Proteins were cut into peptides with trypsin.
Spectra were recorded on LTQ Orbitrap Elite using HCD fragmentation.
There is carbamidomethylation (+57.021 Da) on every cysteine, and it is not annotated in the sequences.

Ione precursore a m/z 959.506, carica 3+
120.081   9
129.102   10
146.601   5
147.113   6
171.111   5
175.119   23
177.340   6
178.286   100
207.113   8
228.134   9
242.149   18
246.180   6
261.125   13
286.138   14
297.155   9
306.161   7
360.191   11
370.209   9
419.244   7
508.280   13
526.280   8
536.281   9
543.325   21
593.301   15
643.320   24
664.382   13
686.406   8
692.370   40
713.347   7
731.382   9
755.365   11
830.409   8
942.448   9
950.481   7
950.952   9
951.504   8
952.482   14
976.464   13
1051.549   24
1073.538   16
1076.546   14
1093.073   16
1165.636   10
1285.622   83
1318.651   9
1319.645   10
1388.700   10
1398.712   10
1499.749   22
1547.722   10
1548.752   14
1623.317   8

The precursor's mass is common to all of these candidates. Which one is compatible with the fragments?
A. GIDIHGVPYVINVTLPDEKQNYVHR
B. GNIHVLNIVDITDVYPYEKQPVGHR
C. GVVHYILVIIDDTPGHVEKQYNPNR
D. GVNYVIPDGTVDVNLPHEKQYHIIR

GIDIHGVPYVINVTLPDEKQNYVHR (A). b and y ions that find a matching peak: 16 for A, 1 for B, 1 for C and 1 for D.

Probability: 0.99
Peak annotations:
171.111	b2+
175.119	y1+
228.134	int IN
261.125	int PY
286.138	b3+
297.155	b6++
360.191	int VPY
526.280	b10++
536.281	b5+
593.301	b6+
643.320	y10++
692.370	b7+
731.382	b14-NH3++
952.482	b9+
1051.549	b10+
1073.538	y8+
1093.073	y18++
1285.622	y10+
1398.712	y11+
1499.749	y12+